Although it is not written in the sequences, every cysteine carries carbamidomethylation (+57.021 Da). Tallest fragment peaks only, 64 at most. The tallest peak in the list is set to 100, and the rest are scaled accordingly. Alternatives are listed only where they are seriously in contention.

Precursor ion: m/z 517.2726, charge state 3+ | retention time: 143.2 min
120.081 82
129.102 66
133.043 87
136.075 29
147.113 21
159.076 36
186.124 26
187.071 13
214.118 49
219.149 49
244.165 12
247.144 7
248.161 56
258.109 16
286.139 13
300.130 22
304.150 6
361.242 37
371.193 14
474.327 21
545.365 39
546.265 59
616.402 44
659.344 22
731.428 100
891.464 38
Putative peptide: FVQGNICDAALLTK 99%
Chemical formula: C68H112N18O21S | Monoisotopic mass: 1548.7970 Da | Intensity explained: 86% | Backbone bonds with an ion: 10 of 13 | Source protein: dTDP-glucose 4,6-dehydratase (rffG, Q88LZ1) | Protein positions: 53-66 | Taxon: Pseudomonas putida | Observed mass: 1548.796 Da | Order not shown by the fragments: F1-V2, Q3-N5
Annotated peaks:
mz,ion
147.113,y1
248.161,y2
361.242,y3
474.327,y4
545.365,y5
616.402,y6
731.428,y7
891.464,y8
247.144,b2
546.265,b5
659.344,b6
129.102,y1-H2O
219.149,a2
159.076,int(DA-CO)
187.071,int(DA)
258.109,int(DAA)
300.130,int(QGN)
371.193,int(DAAL)
120.081,imm F
133.043,imm C(cam)

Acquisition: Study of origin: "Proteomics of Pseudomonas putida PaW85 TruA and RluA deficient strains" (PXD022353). Taxon: Pseudomonas putida KT2440. Sample conditions: strain: PaW85 (KT2440 isogenic); material: whole cells; genotype: wild type; medium: M9 glucose + casamino acids; time: mid-log phase. Cleaved with trypsin. The peptides were measured on LTQ Orbitrap XL.